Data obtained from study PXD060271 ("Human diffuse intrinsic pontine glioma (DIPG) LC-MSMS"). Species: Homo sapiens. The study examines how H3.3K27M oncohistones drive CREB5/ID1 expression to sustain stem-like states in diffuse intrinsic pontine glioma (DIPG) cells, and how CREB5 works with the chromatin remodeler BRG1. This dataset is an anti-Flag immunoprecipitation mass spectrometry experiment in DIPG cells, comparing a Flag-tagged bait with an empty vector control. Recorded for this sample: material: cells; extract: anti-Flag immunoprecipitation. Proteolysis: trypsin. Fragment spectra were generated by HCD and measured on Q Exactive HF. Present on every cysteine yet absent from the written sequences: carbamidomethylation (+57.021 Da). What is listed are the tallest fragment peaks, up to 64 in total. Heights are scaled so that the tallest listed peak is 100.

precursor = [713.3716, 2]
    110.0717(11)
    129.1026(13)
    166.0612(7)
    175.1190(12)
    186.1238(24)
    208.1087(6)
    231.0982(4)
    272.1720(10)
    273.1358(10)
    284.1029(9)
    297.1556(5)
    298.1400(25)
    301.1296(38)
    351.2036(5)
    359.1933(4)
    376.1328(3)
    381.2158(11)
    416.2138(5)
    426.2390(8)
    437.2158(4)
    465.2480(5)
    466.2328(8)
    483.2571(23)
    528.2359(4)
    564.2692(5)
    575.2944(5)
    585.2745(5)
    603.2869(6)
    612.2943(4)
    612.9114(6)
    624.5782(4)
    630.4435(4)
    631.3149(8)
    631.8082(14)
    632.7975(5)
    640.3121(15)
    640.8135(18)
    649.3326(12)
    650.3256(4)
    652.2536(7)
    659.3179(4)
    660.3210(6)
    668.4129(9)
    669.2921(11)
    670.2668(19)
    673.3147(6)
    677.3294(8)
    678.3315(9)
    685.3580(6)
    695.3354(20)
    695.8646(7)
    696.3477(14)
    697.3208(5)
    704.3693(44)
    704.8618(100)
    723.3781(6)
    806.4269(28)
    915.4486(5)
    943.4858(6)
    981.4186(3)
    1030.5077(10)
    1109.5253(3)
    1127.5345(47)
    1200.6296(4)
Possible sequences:
1) QPAVSHPGHRPDK, high
Mods: none; Chemical formula: C61H96N22O18; Calculated mass: 1424.7273 Da; Error: +0.9 ppm; Share of listed intensity explained: 46%; Protein match: Tight junction protein 1 (TJP1, Q07157); Position in protein: 1021-1033; Taxon: Homo sapiens; Residues the ladder does not order: P7-R10, P11-D12
Peak identities: H immonium (110.07); y_1-H2O+ (129.10); b_2-H2O+ (208.11); b_3+ (297.16); y_3+ (359.19); b_5-H2O+ (465.25); b_5-NH3+ (466.23); b_5+ (483.26); b_6-NH3+ (603.29); b_12-H2O++ (631.31); b_12-NH3++ (631.81); b_12++ (640.31); b_12++ isotope (640.81); y_12++ (649.33); int PGHRPD (660.32); precursor-H2O++ (704.37); precursor-NH3++ (704.86); y_7+ (806.43); y_8+ (943.49); y_9+ (1030.51); y_11+ (1200.63)